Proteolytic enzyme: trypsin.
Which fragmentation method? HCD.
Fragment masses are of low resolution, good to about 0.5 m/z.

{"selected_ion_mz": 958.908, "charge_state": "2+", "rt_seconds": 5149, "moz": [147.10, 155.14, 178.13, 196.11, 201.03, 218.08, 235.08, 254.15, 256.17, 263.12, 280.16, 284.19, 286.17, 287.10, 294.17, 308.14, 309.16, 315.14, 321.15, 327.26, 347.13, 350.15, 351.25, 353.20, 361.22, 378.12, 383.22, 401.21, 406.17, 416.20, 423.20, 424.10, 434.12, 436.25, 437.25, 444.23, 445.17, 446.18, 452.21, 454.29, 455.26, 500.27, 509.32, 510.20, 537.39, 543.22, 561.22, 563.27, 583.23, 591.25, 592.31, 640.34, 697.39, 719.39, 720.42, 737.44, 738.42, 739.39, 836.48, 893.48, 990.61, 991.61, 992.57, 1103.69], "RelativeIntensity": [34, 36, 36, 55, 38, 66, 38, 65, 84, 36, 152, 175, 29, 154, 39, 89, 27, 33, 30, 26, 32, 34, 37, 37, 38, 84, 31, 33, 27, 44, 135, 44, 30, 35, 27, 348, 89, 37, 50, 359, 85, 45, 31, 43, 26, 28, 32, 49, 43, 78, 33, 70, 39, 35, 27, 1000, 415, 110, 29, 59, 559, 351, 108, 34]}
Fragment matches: y1 = 147.10; y2 = 294.17; y3 = 454.29; y4 = 640.34; y5 = 737.44; y6 = 836.48; y7 = 893.48; y8 = 990.61; y9 = 1103.69; b2 = 218.08; b3 = 378.12; y3-H2O = 436.25; y5-H2O = 719.39; a3 = 350.15; y3 13C = 455.26; y5 13C = 738.42; y8 13C = 991.61
Proposed sequence: GC(+57.02)C(+57.02)FDSSIPGVPWC(+57.02)FK
ID confidence: 0.99
Formula: C85H121N21O24S3 | Theoretical neutral mass: 1915.8055 Da | Share of listed intensity explained: 54% | Cleavages seen: 11 of 15 | Order not fixed by the main ion series: G1-C2, F4-S7